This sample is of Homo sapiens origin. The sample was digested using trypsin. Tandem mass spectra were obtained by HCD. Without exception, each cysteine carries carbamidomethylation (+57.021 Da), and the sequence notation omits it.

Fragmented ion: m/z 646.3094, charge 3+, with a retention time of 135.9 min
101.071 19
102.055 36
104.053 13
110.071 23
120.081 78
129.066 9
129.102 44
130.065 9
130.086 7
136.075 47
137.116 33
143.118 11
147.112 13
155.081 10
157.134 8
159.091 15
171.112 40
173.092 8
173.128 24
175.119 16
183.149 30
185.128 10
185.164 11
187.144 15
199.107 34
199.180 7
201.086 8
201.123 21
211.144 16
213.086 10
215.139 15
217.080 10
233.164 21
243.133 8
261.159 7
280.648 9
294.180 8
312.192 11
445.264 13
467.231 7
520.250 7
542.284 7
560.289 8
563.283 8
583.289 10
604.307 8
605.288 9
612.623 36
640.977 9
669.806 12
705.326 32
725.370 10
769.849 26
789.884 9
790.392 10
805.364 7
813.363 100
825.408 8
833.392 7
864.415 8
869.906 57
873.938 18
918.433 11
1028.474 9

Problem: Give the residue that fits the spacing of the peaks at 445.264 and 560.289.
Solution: A gap of 115.025 fits asparagine (N) with deamidation, residue mass 115.027.

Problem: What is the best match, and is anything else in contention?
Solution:
* TPLSEAEFEEIMN(deam)RNR | 0.85
* TPLSEAEFEEIMNRN(deam)R | 0.15
Same sequence; the site is what is uncertain.

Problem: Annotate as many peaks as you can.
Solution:
mz,ion
102.055,imm. E
104.053,imm. M
120.081,imm. F
171.112,a2
173.092,internal-EA-CO
173.128,internal-LS-CO
175.119,y1
183.149,internal-PL-CO
199.107,b2
201.086,internal-EA
201.123,internal-LS
211.144,internal-PL
215.139,internal-EI-CO
217.080,internal-SE
243.133,internal-EI
280.648,y4^2
294.180,b3-H2O
312.192,b3
445.264,y3
467.231,y7^2
560.289,y4
605.288,y9^2
612.623,y15^3
669.806,y10^2
705.326,y11^2
769.849,y12^2
813.363,y13^2
869.906,y14^2
918.433,y15^2